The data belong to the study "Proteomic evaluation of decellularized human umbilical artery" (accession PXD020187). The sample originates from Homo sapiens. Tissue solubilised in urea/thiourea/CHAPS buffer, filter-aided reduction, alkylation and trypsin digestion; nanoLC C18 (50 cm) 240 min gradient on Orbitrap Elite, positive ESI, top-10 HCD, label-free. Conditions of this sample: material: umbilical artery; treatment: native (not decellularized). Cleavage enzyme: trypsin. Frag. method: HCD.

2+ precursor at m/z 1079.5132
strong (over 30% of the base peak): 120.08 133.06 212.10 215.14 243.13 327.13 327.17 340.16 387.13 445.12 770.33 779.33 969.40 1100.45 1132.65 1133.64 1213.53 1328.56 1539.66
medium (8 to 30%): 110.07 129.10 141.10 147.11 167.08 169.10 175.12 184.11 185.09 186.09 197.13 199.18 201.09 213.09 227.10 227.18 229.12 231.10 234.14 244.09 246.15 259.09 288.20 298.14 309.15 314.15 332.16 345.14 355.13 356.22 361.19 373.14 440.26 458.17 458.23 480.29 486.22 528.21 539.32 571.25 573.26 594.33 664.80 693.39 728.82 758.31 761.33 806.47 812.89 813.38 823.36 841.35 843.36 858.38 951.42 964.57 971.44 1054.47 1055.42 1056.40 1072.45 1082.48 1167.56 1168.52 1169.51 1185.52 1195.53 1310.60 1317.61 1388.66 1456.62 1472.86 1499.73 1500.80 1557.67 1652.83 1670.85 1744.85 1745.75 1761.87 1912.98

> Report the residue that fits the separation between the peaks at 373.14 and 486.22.
A gap of 113.08 fits leucine or isoleucine (L/I), residue mass 113.08.

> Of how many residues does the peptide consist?
18 residues.

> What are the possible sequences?
EENLSMHQMLDQTLLELN (almost certain)

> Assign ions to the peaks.
133.06: y1, 246.15: y2, 259.09: b2, 373.14: b3, 486.22: b4, 573.26: b5, 841.35: b7, 969.40: b8, 1100.45: b9, 1213.53: b10, 1328.56: b11, 1456.62: b12, 728.82: b12²⁺, 1557.67: b13, 779.33: b13²⁺, 229.12: y2-NH3, 355.13: b3-H2O, 1195.53: b10-H2O, 1539.66: b13-H2O, 770.33: b13-H2O²⁺, 231.10: a2, 345.14: a3, 458.23: a4, 1072.45: a9, 332.16: internal-LSM, 356.22: internal-LLE, 528.21: internal-MHQM, 110.07: H immonium

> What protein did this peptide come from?
Isoform 2 of Tropomyosin alpha-1 chain (TPM1, P09493-2), residues 209 to 226; number of other genes with the same peptide: 1.

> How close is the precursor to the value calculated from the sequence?
The computed m/z is 1079.5114; the error is therefore +1.7 ppm.

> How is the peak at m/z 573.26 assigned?
The peak at m/z 573.26 comes from b5, that is, the first 5 residues (EENLS), charge 1+.